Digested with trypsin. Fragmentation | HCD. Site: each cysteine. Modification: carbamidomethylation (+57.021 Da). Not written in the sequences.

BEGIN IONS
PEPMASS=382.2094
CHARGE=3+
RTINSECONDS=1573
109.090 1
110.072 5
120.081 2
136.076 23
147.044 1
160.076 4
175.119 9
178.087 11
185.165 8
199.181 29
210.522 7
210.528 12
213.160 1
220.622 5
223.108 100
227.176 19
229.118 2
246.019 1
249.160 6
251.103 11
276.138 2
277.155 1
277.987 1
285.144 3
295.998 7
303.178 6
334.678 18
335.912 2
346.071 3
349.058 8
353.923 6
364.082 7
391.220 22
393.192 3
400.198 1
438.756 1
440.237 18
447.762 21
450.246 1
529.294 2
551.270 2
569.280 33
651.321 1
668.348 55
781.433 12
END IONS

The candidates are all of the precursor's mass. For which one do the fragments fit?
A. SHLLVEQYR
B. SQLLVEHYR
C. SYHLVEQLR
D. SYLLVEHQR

Answer: D

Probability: 99%
Assigned peaks: 110.072 (imm H), 136.076 (imm Y), 175.119 (y1), 185.165 (int LV-CO), 199.181 (int LL-CO), 213.160 (int LV), 220.622 (y3^2), 223.108 (a2), 227.176 (int LL), 229.118 (int VE), 249.160 (int YL-CO), 251.103 (b2), 276.138 (y4-H2O^2), 277.155 (int YL), 285.144 (y4^2), 303.178 (y2), 334.678 (y5^2), 391.220 (y6^2), 438.756 (y7-H2O^2), 440.237 (y3), 447.762 (y7^2), 529.294 (y8^2), 551.270 (y4-H2O), 569.280 (y4), 651.321 (y5-NH3), 668.348 (y5), 781.433 (y6)